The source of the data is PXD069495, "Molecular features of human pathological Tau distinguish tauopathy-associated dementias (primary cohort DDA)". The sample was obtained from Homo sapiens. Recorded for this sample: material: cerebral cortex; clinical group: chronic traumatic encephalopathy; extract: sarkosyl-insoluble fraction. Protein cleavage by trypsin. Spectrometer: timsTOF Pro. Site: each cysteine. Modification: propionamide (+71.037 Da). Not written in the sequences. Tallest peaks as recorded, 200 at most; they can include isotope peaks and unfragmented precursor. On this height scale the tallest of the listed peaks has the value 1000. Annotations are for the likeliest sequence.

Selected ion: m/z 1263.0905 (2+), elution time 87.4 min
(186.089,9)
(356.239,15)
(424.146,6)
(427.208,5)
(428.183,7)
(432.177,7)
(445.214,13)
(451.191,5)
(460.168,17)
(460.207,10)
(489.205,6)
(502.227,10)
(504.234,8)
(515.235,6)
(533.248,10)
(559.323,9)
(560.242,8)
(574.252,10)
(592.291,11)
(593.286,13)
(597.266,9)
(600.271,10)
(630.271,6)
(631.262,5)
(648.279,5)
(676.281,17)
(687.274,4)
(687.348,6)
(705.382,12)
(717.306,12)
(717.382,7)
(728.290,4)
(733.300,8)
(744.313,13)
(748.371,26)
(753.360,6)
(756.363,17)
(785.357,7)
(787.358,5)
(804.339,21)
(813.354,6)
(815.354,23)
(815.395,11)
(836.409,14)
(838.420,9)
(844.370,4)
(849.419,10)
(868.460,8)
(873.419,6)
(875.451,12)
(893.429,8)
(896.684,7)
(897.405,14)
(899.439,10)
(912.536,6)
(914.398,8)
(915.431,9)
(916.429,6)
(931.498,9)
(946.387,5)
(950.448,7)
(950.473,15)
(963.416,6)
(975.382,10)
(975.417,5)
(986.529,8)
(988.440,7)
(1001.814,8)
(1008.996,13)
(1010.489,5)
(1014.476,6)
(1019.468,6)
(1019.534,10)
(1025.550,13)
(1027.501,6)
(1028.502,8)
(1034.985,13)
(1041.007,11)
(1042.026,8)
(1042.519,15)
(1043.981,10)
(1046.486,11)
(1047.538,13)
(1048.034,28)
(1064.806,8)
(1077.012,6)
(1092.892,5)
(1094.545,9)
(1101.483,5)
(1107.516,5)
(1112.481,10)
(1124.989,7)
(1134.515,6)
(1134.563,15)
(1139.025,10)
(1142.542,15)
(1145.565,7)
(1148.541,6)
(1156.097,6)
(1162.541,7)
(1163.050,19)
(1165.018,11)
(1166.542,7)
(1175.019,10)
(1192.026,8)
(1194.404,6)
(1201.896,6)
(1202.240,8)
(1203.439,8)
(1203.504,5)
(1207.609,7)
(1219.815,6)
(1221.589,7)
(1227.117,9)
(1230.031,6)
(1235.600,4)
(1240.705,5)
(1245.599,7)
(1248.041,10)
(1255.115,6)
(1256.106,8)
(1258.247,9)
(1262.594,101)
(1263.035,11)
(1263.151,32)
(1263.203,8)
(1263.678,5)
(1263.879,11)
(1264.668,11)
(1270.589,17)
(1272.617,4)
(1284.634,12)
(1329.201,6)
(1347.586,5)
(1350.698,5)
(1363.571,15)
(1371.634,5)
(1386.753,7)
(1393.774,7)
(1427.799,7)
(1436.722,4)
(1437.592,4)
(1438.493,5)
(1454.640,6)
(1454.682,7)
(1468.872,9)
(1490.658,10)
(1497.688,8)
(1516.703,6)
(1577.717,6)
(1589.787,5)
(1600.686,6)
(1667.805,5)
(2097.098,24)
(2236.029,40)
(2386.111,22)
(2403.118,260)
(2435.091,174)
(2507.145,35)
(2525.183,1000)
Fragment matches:
748.371: y6+
849.419: y7+
950.473: y8+
1041.007: y19++
445.214: b4+
502.227: b5+
676.281: b6+
733.300: b7+
804.339: b8+
1363.571: b13+
427.208: b4-H2O+
2525.183: precursor+
Putative peptide: EMLAGCGAGTCQVIVTTPMEMLK
Confidence: highly likely
Not ruled out: AEGSDVANAVLDGADCIM(ox)LSGETAK isolated at M+1, less likely
Modifications: only the fixed ones
Molecular formula: C105H181N27O34S5
Monoisotopic mass: 2524.1868 Da
Error: -8.0 ppm
Matched intensity: 38%
Organism: Homo sapiens
Precursor neutral mass: 2524.166 Da
Order taken from the database: E1-A4, G9-V13, I14-V15, P18-K23